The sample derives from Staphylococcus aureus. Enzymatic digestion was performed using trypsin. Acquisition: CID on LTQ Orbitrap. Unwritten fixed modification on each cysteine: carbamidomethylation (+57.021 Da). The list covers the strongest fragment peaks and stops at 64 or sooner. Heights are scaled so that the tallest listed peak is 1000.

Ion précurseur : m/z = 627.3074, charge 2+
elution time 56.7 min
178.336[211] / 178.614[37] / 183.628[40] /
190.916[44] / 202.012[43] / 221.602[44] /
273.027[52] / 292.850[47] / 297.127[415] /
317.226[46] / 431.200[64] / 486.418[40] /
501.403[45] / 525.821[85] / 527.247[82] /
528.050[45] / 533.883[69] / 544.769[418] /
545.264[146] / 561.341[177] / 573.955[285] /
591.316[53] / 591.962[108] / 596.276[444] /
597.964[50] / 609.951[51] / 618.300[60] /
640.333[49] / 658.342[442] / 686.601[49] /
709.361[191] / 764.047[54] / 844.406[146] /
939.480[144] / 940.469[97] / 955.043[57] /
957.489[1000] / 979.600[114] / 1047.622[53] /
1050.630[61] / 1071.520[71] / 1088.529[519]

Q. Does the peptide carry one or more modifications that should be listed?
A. None.

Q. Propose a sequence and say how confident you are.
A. NTLSEIDAIMF [high, 99%]

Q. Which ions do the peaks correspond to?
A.
297.127: y2
431.200: internal DAIM
527.247: b5-H2O
596.276: y5
618.300: precursor-H2O++
640.333: b6-H2O
658.342: b6
709.361: y6
844.406: b8
939.480: b9-H2O
940.469: b9-NH3
957.489: b9
1088.529: b10

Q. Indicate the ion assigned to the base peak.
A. That's b9 at m/z 957.489, in other words the first 9 residues (NTLSEIDAI), charge 1+.

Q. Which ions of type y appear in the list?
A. y2, y5 and y6.

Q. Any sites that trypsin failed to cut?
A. None.